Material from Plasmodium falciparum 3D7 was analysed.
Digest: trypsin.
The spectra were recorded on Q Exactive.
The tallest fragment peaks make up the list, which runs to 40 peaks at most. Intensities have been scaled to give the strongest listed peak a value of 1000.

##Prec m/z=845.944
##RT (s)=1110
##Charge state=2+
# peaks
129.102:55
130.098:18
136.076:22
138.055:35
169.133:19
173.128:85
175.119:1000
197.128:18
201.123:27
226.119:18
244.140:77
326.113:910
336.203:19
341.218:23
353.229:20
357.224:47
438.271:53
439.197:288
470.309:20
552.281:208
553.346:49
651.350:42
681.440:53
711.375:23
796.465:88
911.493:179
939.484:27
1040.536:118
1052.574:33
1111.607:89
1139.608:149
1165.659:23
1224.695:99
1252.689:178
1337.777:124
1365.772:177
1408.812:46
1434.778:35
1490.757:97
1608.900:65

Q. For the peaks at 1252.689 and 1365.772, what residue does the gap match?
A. Between the peaks lies a gap of 113.083, matching leucine or isoleucine (L/I), for which the residue mass is 113.084.

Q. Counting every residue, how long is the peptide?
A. Residues: 14.

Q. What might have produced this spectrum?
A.
1. SLPVRKDDEVLIC(+47.98)R (very likely)

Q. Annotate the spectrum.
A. y(1)+ = 175.12, y(2)+ = 326.11, y(3)+ = 439.20, y(4)+ = 552.28, b(8)+ = 911.49, b(11)+ = 1252.69, b(12)+ = 1365.77, b(10)+ = 1139.61, a(12)+ = 1337.78, b(9)+ = 1040.54, a(11)+ = 1224.70, y(12)+ = 1490.76, a(10)+ = 1111.61, b(7)+ = 796.47, a(2)+ = 173.13, b(6)+ = 681.44, b(5)+ = 553.35, y(5)+ = 651.35, b(2)+ = 201.12, int(PVRKDD) = 711.38, int(PVR) = 353.23, int(PV-CO) = 169.13, int(PV) = 197.13

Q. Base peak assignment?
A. Ion: y(1)+. m/z: 175.119. Corresponds to the last residue (R), charge 1+.

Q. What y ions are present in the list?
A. y1, y2, y3, y4, y5 and y12.

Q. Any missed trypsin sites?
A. Yes, 2; the enzyme did not cut after R5 and K6.

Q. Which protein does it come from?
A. 60S ribosomal protein L26, putative (PF3D7_0312800, O77364), residues 46 to 59.